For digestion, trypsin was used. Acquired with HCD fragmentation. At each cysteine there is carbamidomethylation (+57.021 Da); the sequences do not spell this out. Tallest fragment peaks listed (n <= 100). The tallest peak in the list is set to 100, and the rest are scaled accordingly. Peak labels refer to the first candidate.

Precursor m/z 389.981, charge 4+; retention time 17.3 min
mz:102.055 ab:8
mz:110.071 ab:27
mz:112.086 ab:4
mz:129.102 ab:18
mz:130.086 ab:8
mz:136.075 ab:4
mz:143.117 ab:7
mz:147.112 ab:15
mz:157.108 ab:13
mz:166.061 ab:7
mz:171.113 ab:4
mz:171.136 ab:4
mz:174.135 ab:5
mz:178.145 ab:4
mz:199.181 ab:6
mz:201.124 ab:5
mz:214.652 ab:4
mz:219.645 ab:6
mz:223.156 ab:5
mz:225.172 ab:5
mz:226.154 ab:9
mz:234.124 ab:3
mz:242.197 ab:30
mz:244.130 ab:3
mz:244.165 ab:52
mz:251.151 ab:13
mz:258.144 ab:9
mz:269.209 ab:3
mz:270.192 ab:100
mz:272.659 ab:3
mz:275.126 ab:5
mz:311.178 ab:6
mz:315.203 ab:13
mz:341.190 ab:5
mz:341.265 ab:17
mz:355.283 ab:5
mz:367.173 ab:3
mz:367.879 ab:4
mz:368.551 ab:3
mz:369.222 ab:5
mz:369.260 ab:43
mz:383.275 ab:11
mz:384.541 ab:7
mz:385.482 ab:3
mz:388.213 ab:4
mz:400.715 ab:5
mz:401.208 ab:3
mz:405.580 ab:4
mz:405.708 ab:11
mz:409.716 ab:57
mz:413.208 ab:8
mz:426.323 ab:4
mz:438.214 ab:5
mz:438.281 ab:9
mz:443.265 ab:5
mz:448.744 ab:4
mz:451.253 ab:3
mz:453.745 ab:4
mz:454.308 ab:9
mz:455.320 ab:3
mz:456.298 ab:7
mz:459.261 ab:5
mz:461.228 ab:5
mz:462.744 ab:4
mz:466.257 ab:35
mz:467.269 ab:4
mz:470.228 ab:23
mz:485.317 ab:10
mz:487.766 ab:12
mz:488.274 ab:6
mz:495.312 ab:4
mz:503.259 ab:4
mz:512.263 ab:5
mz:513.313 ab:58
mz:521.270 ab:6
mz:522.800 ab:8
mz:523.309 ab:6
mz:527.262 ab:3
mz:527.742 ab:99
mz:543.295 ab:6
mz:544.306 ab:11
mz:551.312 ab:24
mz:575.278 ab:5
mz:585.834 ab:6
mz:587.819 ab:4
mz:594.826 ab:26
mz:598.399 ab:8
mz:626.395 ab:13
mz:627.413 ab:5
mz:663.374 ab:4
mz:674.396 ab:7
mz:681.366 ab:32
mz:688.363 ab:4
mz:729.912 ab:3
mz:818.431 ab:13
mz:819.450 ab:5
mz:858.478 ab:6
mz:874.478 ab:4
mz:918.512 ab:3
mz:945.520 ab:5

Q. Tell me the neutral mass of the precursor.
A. (m/z − 1.00728) × 4 = 1555.895 Da.

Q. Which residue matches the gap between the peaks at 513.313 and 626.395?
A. The step is 113.082; leucine or isoleucine (L/I) has residue mass 113.084 and matches it.

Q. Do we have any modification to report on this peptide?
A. Modifications to report: none.

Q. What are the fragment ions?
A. 147.11 y1 +K, 244.17 y2 +P, 315.20 y3 +A, 443.27 y4 +Q, 544.31 y5 +T, 272.66 y5(2+), 681.37 y6 +H, 341.19 y6(2+), 818.43 y7 +H, 409.72 y7(2+), 466.26 y8(2+) +I, 311.18 y8(3+), 522.80 y9(2+) +I, 551.31 y10(2+) +G, 367.88 y10(3+), 594.83 y11(2+) +S, 270.19 b2 +RI, 369.26 b3 +V, 456.30 b4 +S, 513.31 b5 +G, 626.40 b6 +I, 129.10 y1-H2O, 130.09 y1-NH3, 226.15 y2-H2O, 400.72 y7-H2O(2+), 401.21 y7-NH3(2+), 438.28 b4-H2O, 219.65 b4-H2O(2+), 242.20 a2, 341.27 a3, 485.32 a5, 598.40 a6, 385.48 precursor-H2O(4+), 143.12 int. GI-CO, 171.11 int. GI, 223.16 int. IH-CO, 244.13 int. VSG, 251.15 int. IH, 258.14 int. SGI, 275.13 int. HH, 367.17 int. HTQ, 110.07 imm H, 112.09 imm R-NH3

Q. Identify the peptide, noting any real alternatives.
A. RIVSGIIHHTQAPK
Confidence in the match: very high

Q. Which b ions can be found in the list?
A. b2, b3, b4, b5 and b6.

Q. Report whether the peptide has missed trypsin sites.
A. Number missed: 1, directly after R1.